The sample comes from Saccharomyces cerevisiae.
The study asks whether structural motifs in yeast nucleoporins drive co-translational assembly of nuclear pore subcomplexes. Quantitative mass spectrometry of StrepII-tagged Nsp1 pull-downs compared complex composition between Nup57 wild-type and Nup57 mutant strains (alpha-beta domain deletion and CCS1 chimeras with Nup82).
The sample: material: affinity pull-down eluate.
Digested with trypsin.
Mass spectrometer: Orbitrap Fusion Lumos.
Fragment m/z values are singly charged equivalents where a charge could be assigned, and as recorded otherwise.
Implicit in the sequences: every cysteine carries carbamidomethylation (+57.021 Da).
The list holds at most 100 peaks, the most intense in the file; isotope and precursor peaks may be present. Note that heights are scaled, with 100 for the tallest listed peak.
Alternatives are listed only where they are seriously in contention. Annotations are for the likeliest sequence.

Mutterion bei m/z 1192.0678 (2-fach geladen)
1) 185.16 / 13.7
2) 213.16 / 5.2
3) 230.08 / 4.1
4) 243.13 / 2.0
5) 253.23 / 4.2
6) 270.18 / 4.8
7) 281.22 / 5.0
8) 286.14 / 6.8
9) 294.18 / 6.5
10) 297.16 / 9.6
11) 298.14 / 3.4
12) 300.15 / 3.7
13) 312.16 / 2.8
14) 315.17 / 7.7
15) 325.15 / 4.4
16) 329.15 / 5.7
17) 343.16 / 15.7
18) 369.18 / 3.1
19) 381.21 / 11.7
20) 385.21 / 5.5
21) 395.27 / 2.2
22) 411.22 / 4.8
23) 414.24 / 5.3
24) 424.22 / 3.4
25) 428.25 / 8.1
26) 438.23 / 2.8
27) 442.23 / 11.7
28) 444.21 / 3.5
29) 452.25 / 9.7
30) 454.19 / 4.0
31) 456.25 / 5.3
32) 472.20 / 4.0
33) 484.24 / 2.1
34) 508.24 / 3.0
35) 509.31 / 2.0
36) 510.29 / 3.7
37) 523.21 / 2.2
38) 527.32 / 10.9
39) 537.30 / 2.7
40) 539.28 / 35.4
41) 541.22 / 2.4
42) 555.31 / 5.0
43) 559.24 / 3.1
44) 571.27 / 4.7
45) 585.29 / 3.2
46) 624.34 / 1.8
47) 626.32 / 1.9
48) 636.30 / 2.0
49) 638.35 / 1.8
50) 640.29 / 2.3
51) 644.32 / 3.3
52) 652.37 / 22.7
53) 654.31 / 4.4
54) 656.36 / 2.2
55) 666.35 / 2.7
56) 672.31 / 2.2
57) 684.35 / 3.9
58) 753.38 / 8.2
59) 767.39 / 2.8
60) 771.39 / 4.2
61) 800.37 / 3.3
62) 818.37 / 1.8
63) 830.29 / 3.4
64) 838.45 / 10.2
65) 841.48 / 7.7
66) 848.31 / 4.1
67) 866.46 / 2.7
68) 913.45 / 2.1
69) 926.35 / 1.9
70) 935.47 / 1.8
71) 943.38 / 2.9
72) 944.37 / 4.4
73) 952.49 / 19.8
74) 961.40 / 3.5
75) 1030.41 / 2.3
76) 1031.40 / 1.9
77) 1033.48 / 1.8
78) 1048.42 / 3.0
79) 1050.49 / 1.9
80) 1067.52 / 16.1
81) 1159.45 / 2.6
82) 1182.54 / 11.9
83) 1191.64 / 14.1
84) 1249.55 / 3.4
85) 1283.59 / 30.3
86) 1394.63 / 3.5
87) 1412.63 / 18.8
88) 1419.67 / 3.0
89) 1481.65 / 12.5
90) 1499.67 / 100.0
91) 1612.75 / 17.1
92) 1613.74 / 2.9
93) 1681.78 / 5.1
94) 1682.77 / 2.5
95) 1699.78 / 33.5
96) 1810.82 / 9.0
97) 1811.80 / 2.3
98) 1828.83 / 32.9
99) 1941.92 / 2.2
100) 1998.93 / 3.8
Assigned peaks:
- 294.18: y2 +FK
- 381.21: y3 +S
- 452.25: y4 +A
- 539.28: y5 +S
- 652.37: y6 +L
- 838.45: y7 +W
- 952.49: y8 +N
- 1067.52: y9 +D
- 1182.54: y10 +D
- 1283.59: y11 +T
- 1412.63: y12 +E
- 1499.67: y13 +S
- 1612.75: y14 +I
- 1699.78: y15 +S
- 1828.83: y16 +E
- 1941.92: y17 +I
- 1998.93: y18 +G
- 213.16: b2 +VI
- 270.18: b3 +G
- 385.21: b4 +D
- 442.23: b5 +G
- 555.31: b6 +I
- 684.35: b7 +E
- 771.39: b8 +S
- 935.47: y8-17
- 1050.49: y9-17
- 1394.63: y12-18
- 1481.65: y13-18
- 1681.78: y15-18
- 1810.82: y16-18
- 424.22: b5-18
- 537.30: b6-18
- 666.35: b7-18
- 753.38: b8-18
- 866.46: b9-18
- 185.16: a2
- 414.24: a5
- 527.32: a6
- 656.36: a7
- 230.08: int(DN)
- 243.13: int(IE)
- 286.14: int(IGD)
- 343.16: int(IGDG)
- 1613.74: y14 M+1
- 1682.77: y15-18 M+1
Possible identities:
* VIGDGIESISETDDNWLSASFK (0.99)
Chemical formula: C104H159N25O39
Calculated mass: 2382.1227 Da
Cleavages seen: 19 of 21
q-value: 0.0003
Protein: Midasin (MDN1, Q12019)
Position in protein: 3933-3954
Measured neutral mass: 2382.121 Da